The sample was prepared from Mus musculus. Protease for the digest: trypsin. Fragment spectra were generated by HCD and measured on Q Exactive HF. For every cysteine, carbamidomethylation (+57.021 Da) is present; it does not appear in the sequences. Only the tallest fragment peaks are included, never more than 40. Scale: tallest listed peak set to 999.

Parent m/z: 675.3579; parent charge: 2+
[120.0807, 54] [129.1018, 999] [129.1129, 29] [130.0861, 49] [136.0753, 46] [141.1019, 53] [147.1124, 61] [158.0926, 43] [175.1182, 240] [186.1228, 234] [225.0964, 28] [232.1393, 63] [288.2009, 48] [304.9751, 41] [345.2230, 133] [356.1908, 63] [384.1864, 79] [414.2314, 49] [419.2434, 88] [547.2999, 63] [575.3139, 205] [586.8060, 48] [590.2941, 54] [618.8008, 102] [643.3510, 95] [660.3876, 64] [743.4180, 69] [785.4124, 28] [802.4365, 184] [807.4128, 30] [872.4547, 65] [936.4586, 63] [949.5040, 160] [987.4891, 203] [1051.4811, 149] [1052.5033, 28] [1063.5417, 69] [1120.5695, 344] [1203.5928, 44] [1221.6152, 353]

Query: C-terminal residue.
Arginine, i.e. R.

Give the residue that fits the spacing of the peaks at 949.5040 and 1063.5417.
Between the peaks lies a gap of 114.0377, matching asparagine (N), for which the residue mass is 114.0429.

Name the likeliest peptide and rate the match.
KTGNFQVTELGR (prob. 99%)

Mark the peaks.
- 120.0807: F immonium
- 129.1129: R immonium
- 158.0926: y1-NH3
- 175.1182: y1
- 232.1393: y2
- 345.2230: y3
- 384.1864: b4-NH3
- 575.3139: y5
- 785.4124: y7-NH3
- 802.4365: y7
- 949.5040: y8
- 987.4891: b9-H2O
- 1063.5417: y9
- 1120.5695: y10
- 1221.6152: y11
Another precursor seems to contribute: IGKDEM[Oxidation]LQMIR (2+), giving y2 288.2009, b4 414.2314, y3 419.2434, y4 547.2999, y5 660.3876, y6 807.4128, y7 936.4586, y8 1051.4811